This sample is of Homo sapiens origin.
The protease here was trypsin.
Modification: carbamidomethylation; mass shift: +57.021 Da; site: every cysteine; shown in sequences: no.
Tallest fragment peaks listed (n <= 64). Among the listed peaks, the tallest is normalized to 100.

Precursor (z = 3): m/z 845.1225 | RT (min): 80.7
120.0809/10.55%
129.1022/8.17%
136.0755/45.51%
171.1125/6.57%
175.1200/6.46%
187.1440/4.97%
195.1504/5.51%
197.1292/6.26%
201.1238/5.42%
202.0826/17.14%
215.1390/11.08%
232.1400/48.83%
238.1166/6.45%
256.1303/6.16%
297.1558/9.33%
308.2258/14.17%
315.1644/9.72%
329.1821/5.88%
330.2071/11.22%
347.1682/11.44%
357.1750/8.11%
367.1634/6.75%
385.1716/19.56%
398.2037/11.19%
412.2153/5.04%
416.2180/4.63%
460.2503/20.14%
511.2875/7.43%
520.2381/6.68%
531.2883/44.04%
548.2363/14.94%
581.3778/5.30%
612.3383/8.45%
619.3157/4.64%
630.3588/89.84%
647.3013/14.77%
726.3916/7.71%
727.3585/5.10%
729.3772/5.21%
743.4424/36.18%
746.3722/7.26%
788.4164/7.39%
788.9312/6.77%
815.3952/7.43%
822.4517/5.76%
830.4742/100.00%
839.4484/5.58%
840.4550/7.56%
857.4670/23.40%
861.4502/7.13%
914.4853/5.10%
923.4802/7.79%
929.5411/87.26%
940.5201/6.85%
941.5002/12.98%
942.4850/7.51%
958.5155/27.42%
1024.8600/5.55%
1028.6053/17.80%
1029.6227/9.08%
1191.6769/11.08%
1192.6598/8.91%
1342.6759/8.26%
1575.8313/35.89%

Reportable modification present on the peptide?
Yes, it has deamidation on N22.

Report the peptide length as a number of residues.
Its length is 24 residues.

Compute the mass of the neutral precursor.
2532.346 Da, where the mass equals 3 times (m/z − 1.00728).

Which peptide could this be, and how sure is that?
NSITLTNLTPGTEYVVSIVALN(+0.98)GR
P(correct): 99%
Runners-up: nothing close

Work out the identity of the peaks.
136.0755 [Imm-Y]; 171.1125 [internal-VA]; 175.1200 [y1]; 187.1440 [internal-IT-CO]; 197.1292 [internal-IT-H2O]; 201.1238 [internal-SI]; 202.0826 [b2]; 215.1390 [internal-IT]; 232.1400 [y2]; 238.1166 [internal-TPG-H2O]; 256.1303 [internal-TPG]; 297.1558 [b3-H2O]; 315.1644 [b3]; 329.1821 [internal-LTN]; 347.1682 [y3]; 357.1750 [internal-TPGT]; 385.1716 [internal-PGTE]; 398.2037 [b4-H2O]; 416.2180 [b4]; 460.2503 [y4]; 511.2875 [b5-H2O]; 531.2883 [y5]; 548.2363 [internal-PGTEY]; 612.3383 [b6-H2O]; 630.3588 [y6]; 647.3013 [internal-PGTEYV]; 726.3916 [b7-H2O]; 727.3585 [b7-NH3]; 743.4424 [y7]; 788.4164 [y15^2]; 830.4742 [y8]; 839.4484 [p-NH3^3]; 840.4550 [b8-NH3]; 857.4670 [b8]; 929.5411 [y9]; 940.5201 [b9-H2O]; 941.5002 [b9-NH3]; 958.5155 [b9]; 1028.6053 [y10]; 1191.6769 [y11]; 1342.6759 [b13]; 1575.8313 [y15]

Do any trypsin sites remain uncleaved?
No site was missed.

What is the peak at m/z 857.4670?
mz=857.4670; ion=b8; description=the first 8 residues (NSITLTNL), charge 1+